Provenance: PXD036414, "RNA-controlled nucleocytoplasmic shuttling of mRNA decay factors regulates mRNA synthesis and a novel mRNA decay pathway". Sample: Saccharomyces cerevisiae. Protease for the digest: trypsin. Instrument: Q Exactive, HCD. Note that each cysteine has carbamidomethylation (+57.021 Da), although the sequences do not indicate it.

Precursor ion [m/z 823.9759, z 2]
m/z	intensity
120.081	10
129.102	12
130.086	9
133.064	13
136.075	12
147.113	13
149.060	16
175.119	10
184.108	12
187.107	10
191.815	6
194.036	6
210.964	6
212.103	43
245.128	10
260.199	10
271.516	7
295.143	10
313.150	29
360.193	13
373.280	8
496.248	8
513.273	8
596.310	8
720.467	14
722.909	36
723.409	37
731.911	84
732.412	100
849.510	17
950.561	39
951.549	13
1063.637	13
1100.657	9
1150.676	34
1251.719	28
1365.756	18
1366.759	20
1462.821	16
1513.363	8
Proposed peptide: LAPNTSLTEFSLLLK (prob. 0.99)
Modified residues: none
Elemental formula: C76H127N17O23
Calculated mass: 1645.9291 Da
Precursor mass error: +5.0 ppm
Explained intensity: 79%
Protein match: Phosphatidylinositol 4-kinase STT4 (STT4, P37297)
Position in protein: 573-587
Precursor neutral mass: 1645.937 Da
Ion assignments: 732.41 y13++ isotope; 731.91 y13++; 212.10 internal-PN; 950.56 y8; 723.41 y13-NH3++; 722.91 y13-H2O++; 1150.68 y10; 313.15 internal-PNT; 1251.72 y11; 1366.76 y12 isotope; 1365.76 y12; 849.51 y7; 1462.82 y13; 720.47 y6; 1063.64 y9; 147.11 y1; 129.10 y1-H2O; 184.11 internal-PN-CO; 120.08 imm F; 295.14 internal-PNT-H2O; 260.20 y2; 130.09 y1-NH3; 373.28 y3